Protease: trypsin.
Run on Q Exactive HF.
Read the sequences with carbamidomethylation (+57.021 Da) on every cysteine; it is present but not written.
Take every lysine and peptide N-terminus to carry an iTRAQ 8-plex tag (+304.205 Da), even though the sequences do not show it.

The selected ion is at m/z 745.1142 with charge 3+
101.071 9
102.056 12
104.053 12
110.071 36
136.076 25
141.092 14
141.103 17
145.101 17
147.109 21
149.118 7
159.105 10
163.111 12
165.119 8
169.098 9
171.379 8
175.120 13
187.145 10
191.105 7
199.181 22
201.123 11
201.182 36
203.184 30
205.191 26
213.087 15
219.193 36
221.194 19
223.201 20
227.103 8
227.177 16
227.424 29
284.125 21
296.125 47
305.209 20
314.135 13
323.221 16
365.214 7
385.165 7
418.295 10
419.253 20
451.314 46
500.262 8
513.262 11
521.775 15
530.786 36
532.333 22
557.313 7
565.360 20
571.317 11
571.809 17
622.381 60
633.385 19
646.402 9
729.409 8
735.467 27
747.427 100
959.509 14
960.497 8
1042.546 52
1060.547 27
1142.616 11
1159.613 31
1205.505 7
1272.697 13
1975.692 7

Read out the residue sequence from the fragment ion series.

From precursor m/z 745.1142 and charge 3+, the neutral mass comes to 2232.321 Da.

y ions: C-terminus first, starting mass water plus a proton (19.018):
y1 451.314: +432.296 = K(+304.21)
y2 565.360: +114.046 = N
y3 622.381: +57.021 = G
y4 735.467: +113.086 = L/I
Subtract the last y ion from the whole peptide (MH+): 1497.86 = a gap that this step does not resolve

b ladder as read from the N-terminus, with a proton (1.007) as the base:
b1 419.253: +418.246 = N with the terminal +304.21
b2 532.333: +113.080 = L/I
b3 633.385: +101.052 = T
b4 747.427: +114.042 = N
b6 959.509: +212.082 = a gap (could be D + P, in either order)
b7 1060.547: +101.038 = T
b8 1159.613: +99.066 = V
b9 1272.697: +113.084 = L/I

Joining the ladders at b 1272.697 and y 735.467: 226.17 = maybe L/I + L/I

Putting the steps together: NLTN[212.082 Da]TVL[226.17 Da]LGNK. This is not a full sequence. I and L are not distinguished.

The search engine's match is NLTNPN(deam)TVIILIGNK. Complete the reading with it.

- PN(deam): calculated 212.080, observed 212.082
- IL: calculated 226.168, observed 226.17
Total: 2232.330 Da calculated, 2232.321 Da from the precursor.

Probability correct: 95%
Ion assignments:
747.43 b4
622.38 y3
1042.55 b7-H2O
296.13 internal PN(deam)T-H2O
451.31 y1
1159.61 b8
735.47 y4
1060.55 b7
532.33 b2
419.25 b1
305.21 tag ion
565.36 y2
633.39 b3
959.51 b6
314.14 internal PN(deam)T
1272.70 b9
1142.62 b8-NH3
729.41 b4-H2O